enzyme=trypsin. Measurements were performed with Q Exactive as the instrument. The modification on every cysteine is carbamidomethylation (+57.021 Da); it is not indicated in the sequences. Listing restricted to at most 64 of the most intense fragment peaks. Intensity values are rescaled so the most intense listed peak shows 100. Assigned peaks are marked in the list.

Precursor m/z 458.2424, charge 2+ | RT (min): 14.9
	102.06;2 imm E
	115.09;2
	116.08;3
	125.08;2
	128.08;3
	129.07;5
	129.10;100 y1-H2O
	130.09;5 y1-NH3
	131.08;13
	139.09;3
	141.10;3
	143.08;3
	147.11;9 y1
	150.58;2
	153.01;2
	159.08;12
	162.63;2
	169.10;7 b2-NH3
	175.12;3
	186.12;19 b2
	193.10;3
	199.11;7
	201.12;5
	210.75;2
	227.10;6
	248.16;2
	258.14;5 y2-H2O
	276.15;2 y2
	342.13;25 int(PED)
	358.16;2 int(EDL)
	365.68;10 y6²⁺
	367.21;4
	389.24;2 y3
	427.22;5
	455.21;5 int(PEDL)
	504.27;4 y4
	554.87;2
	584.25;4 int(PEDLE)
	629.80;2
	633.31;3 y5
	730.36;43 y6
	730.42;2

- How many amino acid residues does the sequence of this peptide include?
  Its length is 8 residues.

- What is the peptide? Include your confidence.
  GKPEDLEK (confidence 0.99)

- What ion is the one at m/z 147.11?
  m/z 147.11: y1, the last residue (K), charge 1+.

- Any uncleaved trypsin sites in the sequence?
  Missed sites: 0.

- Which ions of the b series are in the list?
  b2.